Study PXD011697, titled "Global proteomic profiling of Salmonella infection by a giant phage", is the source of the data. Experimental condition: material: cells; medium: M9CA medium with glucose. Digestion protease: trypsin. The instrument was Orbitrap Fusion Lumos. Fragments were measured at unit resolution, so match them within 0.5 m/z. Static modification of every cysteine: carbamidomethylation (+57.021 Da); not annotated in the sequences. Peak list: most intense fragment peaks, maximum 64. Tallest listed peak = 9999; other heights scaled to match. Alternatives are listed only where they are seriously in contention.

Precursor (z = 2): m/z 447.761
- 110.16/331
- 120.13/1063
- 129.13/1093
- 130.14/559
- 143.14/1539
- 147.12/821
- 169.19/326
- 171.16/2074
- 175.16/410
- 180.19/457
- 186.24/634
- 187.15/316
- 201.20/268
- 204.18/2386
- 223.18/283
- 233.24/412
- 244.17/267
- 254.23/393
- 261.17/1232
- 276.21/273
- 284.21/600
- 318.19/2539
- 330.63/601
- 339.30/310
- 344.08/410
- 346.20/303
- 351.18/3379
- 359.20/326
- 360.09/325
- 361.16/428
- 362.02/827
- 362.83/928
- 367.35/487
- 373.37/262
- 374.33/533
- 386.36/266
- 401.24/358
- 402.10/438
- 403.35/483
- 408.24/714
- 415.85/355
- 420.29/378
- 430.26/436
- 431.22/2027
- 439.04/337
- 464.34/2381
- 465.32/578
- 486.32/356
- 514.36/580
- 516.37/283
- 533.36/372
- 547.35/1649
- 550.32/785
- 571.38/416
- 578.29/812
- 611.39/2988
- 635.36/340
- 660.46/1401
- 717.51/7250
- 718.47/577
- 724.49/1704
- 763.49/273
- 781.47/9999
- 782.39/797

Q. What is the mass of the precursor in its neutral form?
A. With 1.00728 as the proton mass, (m/z − 1.00728) × 2 = 893.507 Da.

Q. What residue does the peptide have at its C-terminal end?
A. Lysine (K).

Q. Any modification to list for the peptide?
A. Yes, the peptide has oxidation on M4.

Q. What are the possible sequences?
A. IGLM[+15.9949]LFGK (secure)

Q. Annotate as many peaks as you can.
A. 781.47 [y7], 351.18 [y3], 611.39 [y5], 204.18 [y2], 464.34 [y4], 171.16 [b2], 431.22 [b4], 724.49 [y6], 143.14 [a2], 129.13 [y1-H2O], 120.13 [imm F], 362.83 [y6^2+], 147.12 [y1], 782.39 [y7 iso1], 186.24 [y2-H2O], 284.21 [b3], 465.32 [y4 iso1], 516.37 [a5], 763.49 [y7-H2O]

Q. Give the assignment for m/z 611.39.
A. What appears at m/z 611.39 is y5, namely the last 5 residues (MLFGK), charge 1+.

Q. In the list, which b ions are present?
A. b2, b3 and b4.